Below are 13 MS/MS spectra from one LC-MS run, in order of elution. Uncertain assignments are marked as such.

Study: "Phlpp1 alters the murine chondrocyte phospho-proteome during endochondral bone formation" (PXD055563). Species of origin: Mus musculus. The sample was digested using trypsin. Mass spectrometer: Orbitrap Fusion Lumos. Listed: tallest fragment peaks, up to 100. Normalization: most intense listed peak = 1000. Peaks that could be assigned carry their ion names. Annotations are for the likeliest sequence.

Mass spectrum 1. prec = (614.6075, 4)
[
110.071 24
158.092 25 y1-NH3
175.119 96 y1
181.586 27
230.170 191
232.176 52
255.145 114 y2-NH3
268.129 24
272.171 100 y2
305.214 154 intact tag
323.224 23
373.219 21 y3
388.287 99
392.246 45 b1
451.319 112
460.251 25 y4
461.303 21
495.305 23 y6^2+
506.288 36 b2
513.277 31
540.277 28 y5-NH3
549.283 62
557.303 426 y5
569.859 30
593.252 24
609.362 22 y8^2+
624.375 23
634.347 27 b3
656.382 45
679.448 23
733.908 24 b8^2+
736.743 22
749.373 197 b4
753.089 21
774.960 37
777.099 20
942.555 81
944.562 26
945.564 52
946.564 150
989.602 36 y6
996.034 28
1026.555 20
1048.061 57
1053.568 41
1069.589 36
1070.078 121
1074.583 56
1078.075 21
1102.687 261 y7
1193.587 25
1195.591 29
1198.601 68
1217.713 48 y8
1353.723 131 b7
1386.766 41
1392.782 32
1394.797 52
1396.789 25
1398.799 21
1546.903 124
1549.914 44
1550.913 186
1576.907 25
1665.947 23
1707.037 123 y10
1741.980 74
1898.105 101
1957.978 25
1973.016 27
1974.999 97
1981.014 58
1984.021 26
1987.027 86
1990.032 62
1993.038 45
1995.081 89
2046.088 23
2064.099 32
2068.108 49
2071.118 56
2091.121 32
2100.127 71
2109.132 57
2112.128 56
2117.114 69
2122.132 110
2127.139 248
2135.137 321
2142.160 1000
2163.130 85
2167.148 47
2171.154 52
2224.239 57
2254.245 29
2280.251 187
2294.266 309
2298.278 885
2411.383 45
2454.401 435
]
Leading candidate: [TMTpro]-SNQN[Deamidated]GK[TMTpro]DLK[TMTpro]PSTPR - very high
PTMs: a TMTpro tag on the N-terminus, deamidation on N4, a TMTpro tag on K6 and a TMTpro tag on K9
Calculated mass: 2454.4012 Da
Backbone bonds with an ion: 12 of 13

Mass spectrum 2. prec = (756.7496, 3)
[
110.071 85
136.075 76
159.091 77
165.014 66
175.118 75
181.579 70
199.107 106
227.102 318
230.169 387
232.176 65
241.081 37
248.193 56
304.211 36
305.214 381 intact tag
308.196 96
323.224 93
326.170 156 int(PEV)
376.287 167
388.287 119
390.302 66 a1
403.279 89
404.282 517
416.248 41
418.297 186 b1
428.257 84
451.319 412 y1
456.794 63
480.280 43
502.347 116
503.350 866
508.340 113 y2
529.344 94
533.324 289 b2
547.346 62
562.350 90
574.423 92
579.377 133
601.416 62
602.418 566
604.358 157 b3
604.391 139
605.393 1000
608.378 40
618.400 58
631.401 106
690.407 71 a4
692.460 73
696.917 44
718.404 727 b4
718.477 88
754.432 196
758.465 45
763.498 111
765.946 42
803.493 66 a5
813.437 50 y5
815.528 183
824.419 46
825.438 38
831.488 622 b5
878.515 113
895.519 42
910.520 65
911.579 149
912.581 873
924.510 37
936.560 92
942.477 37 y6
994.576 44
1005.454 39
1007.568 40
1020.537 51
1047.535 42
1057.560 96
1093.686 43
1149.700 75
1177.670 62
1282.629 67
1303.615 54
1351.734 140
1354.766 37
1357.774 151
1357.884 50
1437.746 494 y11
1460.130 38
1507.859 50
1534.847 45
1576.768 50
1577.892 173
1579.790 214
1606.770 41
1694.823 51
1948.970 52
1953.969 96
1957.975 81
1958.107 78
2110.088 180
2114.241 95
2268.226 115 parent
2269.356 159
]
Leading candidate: [TMTpro]-LDANIPEVAVEGPEGK[TMTpro] + a sodium ion in place of a proton (+21.982 Da) (site open) - high; [TMTpro]-LDANIPEVAVEGEPGK[TMTpro], carrying a sodium ion in place of a proton (+21.982 Da) at an undetermined site - very low
These differ by one swap of neighbours.

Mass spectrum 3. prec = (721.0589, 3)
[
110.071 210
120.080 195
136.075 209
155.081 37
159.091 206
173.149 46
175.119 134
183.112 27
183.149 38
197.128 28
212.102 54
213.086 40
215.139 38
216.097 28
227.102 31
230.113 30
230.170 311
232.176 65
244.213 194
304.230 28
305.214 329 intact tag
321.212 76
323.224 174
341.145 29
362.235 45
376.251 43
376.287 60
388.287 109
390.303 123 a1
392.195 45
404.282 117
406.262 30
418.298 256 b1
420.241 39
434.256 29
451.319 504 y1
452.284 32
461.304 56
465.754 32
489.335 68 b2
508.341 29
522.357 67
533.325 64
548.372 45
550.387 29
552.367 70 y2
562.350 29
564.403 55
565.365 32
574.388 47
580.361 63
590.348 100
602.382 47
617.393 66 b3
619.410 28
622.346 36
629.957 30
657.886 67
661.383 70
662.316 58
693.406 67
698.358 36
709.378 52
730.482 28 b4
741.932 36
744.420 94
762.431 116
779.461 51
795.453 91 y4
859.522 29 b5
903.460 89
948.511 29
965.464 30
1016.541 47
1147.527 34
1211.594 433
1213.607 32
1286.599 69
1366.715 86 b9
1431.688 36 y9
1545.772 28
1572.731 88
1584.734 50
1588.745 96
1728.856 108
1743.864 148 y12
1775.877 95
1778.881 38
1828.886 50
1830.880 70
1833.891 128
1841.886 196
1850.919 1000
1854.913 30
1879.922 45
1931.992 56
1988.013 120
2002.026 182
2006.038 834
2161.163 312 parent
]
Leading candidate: [TMTpro]-IAQLEEQLDNETK[TMTpro] with a sodium ion in place of a proton (+21.982 Da) (unlocalised) - low

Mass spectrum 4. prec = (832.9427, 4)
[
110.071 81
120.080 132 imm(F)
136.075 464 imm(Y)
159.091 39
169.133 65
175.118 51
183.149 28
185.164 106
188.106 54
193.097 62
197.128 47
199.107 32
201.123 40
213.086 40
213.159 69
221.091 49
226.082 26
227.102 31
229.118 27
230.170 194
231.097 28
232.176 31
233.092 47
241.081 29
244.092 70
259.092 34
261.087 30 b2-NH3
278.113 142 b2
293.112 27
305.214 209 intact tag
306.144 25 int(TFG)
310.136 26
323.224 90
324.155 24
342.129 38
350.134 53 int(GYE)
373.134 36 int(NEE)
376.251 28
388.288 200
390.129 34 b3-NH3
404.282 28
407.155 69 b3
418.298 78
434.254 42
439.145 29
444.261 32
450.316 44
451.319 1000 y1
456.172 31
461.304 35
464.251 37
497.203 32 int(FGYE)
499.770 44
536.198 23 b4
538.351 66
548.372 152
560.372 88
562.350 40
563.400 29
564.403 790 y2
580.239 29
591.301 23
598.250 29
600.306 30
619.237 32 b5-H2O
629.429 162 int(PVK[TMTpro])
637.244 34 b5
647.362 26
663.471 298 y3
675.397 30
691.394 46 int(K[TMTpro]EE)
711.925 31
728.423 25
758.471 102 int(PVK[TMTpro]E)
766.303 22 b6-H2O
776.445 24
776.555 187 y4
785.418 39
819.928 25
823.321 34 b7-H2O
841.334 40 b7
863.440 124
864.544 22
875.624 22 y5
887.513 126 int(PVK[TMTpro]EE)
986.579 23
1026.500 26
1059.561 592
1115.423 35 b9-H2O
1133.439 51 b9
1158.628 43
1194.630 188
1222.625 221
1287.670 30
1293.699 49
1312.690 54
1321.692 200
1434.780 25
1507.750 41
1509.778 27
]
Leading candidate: YNEETFGYEVPVK[TMTpro]EEGDYVLVLK[TMTpro] - very high
PTMs: a TMTpro tag on K13 and a TMTpro tag on K23
Calculated mass: 3327.7412 Da
Backbone bonds with an ion: 11 of 22

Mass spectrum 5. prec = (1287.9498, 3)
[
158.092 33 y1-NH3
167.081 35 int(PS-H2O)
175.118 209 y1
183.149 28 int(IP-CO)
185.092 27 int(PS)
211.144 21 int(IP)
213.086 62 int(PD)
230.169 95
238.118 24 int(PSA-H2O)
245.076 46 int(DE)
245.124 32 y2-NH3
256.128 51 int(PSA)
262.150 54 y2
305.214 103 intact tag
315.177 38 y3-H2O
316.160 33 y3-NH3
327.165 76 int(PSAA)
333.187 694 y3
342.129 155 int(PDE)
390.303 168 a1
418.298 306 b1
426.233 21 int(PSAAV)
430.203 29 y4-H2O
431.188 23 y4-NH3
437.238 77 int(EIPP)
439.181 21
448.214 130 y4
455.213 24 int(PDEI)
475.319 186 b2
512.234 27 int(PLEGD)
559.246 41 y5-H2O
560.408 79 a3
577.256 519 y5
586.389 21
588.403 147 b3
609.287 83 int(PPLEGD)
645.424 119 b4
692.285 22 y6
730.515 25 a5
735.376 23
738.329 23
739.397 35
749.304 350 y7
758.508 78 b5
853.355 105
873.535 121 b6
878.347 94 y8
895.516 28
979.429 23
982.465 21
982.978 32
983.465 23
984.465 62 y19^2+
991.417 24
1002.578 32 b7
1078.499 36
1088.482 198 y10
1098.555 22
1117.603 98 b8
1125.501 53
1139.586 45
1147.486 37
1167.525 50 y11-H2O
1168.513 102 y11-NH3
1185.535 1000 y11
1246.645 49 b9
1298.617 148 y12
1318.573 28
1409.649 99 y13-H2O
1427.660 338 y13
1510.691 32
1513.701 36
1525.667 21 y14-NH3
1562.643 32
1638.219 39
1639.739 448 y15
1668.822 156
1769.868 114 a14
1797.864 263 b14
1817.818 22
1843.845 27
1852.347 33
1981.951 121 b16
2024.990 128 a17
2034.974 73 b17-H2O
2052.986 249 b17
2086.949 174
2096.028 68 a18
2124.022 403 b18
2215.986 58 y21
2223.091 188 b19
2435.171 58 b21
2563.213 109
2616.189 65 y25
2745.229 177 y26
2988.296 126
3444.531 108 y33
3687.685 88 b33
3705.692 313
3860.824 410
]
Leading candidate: [TMTpro]-LGLGIDEDEVTAEEPSAAVPDEIPPLEGDEDASR plus a sodium ion in place of a proton (+21.982 Da), site not determined - high

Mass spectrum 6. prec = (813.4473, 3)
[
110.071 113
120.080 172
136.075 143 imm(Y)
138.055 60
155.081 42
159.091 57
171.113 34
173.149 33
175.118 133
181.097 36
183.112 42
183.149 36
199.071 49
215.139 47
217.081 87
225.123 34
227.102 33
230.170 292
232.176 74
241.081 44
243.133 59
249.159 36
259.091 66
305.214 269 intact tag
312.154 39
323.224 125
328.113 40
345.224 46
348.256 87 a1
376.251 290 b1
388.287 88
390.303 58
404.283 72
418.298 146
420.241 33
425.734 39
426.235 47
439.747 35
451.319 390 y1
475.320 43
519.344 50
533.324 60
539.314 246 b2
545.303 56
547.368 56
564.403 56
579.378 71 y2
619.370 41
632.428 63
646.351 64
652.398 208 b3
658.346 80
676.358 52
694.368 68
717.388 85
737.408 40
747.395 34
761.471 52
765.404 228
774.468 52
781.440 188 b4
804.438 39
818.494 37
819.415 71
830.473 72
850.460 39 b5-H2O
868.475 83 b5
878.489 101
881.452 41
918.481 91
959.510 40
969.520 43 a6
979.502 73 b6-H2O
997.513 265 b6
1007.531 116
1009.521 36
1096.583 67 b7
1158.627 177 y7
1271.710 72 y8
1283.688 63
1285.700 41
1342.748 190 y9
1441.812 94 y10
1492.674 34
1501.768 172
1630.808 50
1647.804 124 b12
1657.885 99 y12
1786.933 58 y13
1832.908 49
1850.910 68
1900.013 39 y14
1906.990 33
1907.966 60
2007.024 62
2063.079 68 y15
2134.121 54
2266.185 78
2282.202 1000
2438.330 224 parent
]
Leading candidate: [TMTpro]-AYLESEVAISEELVQK[TMTpro] with a sodium ion in place of a proton (+21.982 Da) (unlocalised) - high

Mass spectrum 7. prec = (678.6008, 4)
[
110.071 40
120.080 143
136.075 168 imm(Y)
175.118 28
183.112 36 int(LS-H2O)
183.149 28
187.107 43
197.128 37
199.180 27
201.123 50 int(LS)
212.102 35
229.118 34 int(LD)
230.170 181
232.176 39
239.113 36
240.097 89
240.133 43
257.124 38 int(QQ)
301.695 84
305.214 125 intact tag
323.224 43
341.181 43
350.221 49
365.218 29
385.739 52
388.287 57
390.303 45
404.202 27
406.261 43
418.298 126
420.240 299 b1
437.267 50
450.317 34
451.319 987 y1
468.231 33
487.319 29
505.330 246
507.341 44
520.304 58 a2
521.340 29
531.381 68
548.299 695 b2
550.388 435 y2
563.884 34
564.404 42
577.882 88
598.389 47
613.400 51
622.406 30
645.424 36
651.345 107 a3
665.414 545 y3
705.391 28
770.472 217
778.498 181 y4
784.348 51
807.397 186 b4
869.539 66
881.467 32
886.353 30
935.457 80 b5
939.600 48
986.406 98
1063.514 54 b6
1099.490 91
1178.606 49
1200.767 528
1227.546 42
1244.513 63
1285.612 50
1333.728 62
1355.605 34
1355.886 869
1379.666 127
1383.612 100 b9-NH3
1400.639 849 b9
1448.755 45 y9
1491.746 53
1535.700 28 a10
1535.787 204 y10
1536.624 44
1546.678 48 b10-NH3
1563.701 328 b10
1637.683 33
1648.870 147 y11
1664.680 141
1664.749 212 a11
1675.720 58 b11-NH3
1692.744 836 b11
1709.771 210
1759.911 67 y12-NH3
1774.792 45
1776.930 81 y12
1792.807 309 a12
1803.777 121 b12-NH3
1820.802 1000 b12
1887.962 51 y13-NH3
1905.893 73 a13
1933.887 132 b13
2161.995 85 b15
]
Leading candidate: [TMTpro]-DQMQQQLSDYEQLLDVK[TMTpro] and a sodium ion in place of a proton (+21.982 Da), position not fixed by the fragments - high

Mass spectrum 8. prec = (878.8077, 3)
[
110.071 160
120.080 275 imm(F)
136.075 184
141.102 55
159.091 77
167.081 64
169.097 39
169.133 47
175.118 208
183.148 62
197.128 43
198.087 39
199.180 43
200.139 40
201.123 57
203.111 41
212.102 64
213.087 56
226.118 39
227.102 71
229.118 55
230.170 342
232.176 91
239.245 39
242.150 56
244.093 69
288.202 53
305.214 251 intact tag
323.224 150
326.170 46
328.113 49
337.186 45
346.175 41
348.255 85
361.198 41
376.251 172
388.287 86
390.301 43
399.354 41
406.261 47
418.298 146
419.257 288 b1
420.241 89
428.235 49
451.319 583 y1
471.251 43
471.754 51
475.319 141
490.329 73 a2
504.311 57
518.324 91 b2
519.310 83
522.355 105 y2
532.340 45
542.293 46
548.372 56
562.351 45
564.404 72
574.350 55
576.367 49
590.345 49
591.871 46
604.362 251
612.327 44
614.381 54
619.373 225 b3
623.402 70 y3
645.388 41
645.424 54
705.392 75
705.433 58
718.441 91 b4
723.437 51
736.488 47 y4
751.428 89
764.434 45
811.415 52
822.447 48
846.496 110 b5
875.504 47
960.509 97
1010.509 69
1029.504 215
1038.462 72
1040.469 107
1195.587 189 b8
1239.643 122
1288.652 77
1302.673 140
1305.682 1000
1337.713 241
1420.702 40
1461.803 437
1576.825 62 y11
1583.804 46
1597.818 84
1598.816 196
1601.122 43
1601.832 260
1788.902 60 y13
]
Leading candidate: [TMTpro]-NVTVQPDDPISFMQLTAK[TMTpro] and a sodium ion in place of a proton (+21.982 Da), position not fixed by the fragments - high

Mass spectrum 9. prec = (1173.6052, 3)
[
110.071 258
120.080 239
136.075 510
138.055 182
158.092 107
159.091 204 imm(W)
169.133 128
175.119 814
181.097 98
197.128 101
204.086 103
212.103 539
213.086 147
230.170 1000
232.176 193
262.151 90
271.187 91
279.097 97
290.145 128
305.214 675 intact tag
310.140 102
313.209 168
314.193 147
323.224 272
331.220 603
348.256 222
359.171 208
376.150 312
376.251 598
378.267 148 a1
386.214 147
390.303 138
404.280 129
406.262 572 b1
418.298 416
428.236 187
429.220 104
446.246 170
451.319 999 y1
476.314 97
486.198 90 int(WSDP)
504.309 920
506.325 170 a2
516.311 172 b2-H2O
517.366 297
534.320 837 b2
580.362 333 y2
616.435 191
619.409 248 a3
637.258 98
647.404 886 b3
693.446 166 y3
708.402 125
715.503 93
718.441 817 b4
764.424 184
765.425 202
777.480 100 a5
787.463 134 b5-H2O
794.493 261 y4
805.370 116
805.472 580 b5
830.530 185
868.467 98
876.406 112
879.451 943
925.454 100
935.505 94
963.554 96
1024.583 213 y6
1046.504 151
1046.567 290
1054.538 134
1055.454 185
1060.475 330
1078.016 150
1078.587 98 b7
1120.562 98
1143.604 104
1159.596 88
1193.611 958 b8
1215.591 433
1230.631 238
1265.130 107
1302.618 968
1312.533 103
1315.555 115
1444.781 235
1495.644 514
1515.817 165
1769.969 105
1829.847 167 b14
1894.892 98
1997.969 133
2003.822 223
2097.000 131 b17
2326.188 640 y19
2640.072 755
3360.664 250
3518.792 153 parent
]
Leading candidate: [TMTpro]-TQLASWSDPTEETGPVAGILDTETLEK[TMTpro], carrying a sodium ion in place of a proton (+21.982 Da) at an undetermined site - high

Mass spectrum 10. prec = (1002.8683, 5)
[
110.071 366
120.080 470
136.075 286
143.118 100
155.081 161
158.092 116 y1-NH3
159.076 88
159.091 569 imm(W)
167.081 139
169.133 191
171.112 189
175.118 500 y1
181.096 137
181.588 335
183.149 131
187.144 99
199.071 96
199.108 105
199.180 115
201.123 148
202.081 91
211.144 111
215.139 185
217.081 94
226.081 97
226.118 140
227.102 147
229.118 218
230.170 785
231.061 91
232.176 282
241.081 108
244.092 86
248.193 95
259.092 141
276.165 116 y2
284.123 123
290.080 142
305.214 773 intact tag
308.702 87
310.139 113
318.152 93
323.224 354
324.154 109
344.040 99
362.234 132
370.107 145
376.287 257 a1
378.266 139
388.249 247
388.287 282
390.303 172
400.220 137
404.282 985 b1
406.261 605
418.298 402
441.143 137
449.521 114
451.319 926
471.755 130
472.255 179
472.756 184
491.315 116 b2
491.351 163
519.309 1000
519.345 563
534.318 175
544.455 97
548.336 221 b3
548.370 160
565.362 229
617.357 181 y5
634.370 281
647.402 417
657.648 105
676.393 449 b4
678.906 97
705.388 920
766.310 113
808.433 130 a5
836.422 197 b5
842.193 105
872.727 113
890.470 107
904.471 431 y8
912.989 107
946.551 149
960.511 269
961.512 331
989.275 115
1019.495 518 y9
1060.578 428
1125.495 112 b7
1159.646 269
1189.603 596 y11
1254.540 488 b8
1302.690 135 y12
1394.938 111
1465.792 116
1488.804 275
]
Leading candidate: [TMTpro]-VSGQC[Carbamidomethyl]C[Carbamidomethyl]EEWVC[Carbamidomethyl]DEDSIK[TMTpro]DSLDDQDDLLGLDASEVELTR with an M+1 precursor - high
PTMs: a TMTpro tag on the N-terminus, carbamidomethylation on C5, carbamidomethylation on C6, carbamidomethylation on C11 and a TMTpro tag on K17
Calculated mass: 5008.3033 Da
Backbone bonds with an ion: 14 of 37

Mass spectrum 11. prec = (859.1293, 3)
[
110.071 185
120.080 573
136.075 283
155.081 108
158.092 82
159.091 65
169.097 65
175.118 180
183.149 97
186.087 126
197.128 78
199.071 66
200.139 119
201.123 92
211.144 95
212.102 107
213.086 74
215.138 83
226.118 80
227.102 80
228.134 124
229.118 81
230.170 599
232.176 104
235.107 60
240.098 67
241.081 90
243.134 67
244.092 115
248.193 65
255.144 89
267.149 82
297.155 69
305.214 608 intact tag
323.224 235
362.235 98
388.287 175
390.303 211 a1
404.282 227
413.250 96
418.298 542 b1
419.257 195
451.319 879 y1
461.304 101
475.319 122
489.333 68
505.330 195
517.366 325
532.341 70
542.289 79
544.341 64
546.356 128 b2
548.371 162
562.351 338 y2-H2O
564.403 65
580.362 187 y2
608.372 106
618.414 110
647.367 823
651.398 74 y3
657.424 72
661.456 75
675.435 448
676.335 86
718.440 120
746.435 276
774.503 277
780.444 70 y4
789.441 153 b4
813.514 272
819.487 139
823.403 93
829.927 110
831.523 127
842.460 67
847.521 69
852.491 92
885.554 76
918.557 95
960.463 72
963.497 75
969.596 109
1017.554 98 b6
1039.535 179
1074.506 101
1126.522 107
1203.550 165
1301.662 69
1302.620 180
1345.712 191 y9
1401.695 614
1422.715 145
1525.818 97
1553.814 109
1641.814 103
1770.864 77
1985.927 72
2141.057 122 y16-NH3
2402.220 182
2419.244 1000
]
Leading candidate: [TMTpro]-LQNELDNVSTLLEEAEK[TMTpro] + a sodium ion in place of a proton (+21.982 Da) (site open) - high

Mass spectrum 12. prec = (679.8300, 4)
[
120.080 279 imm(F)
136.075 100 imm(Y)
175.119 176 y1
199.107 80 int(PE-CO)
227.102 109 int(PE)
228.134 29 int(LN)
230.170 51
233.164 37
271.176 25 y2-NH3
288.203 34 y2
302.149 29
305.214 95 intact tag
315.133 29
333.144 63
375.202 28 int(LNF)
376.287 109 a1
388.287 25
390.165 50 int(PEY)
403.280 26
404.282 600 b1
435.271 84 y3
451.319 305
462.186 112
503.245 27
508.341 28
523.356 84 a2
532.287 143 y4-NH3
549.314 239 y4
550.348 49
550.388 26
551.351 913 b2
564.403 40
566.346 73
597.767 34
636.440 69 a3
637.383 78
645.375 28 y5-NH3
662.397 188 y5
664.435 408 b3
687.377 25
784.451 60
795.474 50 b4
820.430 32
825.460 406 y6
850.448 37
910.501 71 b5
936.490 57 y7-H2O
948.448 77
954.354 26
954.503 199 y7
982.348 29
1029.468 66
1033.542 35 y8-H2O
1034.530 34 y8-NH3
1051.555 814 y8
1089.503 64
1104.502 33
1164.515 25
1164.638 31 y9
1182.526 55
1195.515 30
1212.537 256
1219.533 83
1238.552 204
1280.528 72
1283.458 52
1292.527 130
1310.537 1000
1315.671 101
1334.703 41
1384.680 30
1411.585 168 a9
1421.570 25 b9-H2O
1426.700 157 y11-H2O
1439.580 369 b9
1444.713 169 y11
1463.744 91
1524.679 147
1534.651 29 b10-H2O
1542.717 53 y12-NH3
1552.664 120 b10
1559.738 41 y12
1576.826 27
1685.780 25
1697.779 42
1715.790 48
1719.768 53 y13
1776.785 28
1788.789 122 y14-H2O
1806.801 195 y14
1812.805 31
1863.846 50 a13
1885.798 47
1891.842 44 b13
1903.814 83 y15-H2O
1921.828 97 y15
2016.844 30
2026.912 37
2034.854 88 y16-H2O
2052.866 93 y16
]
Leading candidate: [TMTpro]-VFIMDSC[Carbamidomethyl]DELIPEYLNFIR + a calcium ion in place of two protons (+37.947 Da) (site open) - high

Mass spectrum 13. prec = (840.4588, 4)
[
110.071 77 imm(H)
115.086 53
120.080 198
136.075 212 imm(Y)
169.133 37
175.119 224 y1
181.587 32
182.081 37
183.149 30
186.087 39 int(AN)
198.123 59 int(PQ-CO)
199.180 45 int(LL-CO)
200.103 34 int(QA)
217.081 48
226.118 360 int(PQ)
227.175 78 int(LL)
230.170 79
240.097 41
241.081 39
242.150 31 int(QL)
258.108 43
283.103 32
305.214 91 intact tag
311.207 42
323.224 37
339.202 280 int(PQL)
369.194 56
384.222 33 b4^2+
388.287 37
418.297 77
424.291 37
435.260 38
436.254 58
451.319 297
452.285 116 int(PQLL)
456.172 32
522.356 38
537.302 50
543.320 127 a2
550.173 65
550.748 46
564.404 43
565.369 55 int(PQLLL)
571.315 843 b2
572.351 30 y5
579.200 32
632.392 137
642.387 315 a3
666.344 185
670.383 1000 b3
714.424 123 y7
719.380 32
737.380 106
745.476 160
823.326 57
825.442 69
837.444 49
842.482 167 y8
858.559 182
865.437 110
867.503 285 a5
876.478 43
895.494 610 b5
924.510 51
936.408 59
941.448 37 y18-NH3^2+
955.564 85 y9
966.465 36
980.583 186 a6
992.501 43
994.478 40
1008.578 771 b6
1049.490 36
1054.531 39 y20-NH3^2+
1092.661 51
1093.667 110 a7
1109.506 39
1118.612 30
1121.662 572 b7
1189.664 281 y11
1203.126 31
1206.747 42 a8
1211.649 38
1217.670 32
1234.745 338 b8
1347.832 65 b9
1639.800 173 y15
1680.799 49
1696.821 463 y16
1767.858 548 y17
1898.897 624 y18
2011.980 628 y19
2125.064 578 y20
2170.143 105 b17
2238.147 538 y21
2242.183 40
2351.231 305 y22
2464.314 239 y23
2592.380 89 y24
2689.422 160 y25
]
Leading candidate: [TMTpro]-EHVPQLLLLLMAGPSEDAYLQAANALVR and a sodium ion in place of a proton (+21.982 Da), position not fixed by the fragments - high